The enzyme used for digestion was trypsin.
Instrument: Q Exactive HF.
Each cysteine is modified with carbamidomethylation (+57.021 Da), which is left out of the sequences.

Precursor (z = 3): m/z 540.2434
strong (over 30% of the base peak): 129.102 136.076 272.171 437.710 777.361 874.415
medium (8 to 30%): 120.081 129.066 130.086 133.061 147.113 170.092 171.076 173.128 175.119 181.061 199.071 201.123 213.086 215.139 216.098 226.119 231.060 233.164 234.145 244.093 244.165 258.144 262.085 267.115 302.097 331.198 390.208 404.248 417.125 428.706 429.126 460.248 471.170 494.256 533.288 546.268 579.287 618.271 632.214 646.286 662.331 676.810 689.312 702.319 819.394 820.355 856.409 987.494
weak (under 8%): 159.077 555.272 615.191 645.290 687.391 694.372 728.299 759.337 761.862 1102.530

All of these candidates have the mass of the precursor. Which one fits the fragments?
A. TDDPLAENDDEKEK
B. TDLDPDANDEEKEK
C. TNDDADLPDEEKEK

C
Tally of matched b and y ions: 4 for A, 8 for B and 14 for C.

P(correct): 0.99
What each peak is:
147.113  y1
404.248  y3
533.288  y4
662.331  y5
777.361  y6
874.415  y7
437.710  y7^2+
987.494  y8
494.256  y8^2+
1102.530  y9
702.319  y12^2+
759.337  y13^2+
216.098  b2
632.214  b6
129.102  y1-18
130.086  y1-17
258.144  y2-18
856.409  y7-18
428.706  y7-18^2+
199.071  b2-17
429.126  b4-17
615.191  b6-17
728.299  b13-17^2+
302.097  int(DDA)
417.125  int(DDAD)
471.170  int(PDEE)